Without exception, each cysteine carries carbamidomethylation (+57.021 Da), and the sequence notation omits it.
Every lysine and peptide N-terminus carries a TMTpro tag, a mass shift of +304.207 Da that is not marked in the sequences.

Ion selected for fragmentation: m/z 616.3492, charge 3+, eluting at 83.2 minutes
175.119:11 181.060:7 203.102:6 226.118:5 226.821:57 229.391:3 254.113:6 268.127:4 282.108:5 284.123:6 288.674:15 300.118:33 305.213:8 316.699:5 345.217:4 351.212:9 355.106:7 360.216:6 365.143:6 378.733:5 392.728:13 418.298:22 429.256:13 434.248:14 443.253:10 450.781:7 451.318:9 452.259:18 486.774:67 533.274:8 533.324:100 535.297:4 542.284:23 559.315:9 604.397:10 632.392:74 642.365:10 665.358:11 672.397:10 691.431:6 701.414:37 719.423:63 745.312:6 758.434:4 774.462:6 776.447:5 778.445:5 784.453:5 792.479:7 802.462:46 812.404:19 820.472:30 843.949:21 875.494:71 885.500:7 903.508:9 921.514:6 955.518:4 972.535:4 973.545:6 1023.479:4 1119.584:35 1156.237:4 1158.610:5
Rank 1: RDLPADPLTLFER
Conf.: 0.99
Not ruled out: none
Modifications: only the fixed ones | Elemental formula: C77[13C]7H136N20[15N]2O24 | Calculated mass: 1846.0273 Da | Intensity explained: 25% | Bond coverage: 9 of 12 | Precursor neutral mass: 1846.026 Da
Explained peaks:
175.12  y1
226.12  y3 2+
665.36  y5
778.45  y6
875.49  y7
1158.61  y10
288.67  b2 2+
345.22  b3 2+
429.26  b5 2+
972.54  b6
486.77  b6 2+
535.30  b7 2+
642.37  b9 2+
559.32  b2-NH3
672.40  b3-NH3
955.52  b6-NH3
284.12  internal PAD
305.21  whole tag

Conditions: Proteins were cut into peptides with trypsin. Source instrument: Orbitrap Fusion Lumos.